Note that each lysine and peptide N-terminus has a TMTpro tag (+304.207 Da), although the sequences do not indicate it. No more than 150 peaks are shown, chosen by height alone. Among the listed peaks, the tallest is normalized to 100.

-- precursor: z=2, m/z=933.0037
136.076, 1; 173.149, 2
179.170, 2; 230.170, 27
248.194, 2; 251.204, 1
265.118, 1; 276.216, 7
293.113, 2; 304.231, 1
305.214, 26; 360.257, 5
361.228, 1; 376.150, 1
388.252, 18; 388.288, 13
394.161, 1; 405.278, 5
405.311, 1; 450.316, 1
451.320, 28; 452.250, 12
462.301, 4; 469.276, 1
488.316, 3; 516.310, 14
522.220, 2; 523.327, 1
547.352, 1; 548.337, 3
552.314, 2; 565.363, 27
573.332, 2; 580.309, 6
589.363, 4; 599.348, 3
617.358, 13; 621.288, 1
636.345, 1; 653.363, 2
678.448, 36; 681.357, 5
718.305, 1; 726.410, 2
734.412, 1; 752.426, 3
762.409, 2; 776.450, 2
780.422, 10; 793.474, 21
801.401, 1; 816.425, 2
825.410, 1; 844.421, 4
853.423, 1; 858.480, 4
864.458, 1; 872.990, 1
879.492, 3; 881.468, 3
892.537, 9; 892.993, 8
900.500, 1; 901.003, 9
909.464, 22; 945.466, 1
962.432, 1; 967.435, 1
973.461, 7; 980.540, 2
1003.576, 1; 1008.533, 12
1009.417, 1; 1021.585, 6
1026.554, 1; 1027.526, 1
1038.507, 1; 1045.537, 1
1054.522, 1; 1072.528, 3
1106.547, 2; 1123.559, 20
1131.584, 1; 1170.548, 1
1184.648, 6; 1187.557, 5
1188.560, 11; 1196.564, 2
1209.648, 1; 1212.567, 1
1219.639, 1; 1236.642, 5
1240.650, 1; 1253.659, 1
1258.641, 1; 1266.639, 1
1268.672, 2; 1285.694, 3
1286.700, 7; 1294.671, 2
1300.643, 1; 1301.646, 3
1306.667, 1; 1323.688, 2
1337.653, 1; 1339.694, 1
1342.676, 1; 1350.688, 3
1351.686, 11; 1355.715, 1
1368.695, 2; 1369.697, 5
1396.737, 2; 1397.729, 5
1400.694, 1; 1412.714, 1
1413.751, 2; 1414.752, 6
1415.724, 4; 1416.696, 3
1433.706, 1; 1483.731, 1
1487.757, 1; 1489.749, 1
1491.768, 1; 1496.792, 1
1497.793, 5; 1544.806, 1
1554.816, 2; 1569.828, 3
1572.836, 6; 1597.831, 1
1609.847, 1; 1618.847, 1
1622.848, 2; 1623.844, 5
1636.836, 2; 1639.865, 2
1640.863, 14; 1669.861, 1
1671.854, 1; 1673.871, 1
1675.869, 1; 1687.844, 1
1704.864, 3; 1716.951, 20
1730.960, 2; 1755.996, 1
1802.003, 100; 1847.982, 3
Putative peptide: M[Oxidation]QTYEVDLNK
Chance of being right: 99%
Runners-up: n/a
Calculated monoisotopic mass: 1863.9897 Da; Share of listed intensity explained: 45%; Bonds covered: 9 of 9; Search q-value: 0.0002; Protein's organism: Mus musculus; Measured neutral mass: 1863.993 Da
Assigned peaks: y1 451.32, y2 565.36, y3 678.45, y4 793.47, y5 892.54, y6 1021.59, y7 1184.65, y8 1285.69, y9 1413.75, b1 452.25, b2 580.31, b3 681.36, b4 844.42, b5 973.46, b6 1072.53, b7 1187.56, b8 1300.64, y2-H2O 547.35, y2-NH3 548.34, y4-NH3 776.45, y6-H2O 1003.58, y8-NH3 1268.67, y9-NH3 1396.74, b2-CH4SO 516.31, b3-CH4SO 617.36, b4-CH4SO 780.42, b5-CH4SO 909.46, b6-CH4SO 1008.53, b6-H2O 1054.52, b7-CH4SO 1123.56, b8-CH4SO 1236.64, b9-CH4SO 1350.69, a2 552.31, a3 653.36, a4 816.43, a5 945.47, prec-CH4SO++ 901.00, int(TYE-H2O) 376.15, int(TYE) 394.16, int(QTYE) 522.22, Imm-Y 136.08, tag ion 305.21

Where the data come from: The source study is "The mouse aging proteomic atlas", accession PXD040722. Biological source: Mus musculus. Conditions of this sample: strain: C57BL/6J; genotype: wild type; mixed in run: ages 6, 15, 24 and 30 months. Enzymatic digestion was performed using trypsin. The measurements were made on Orbitrap Fusion Lumos.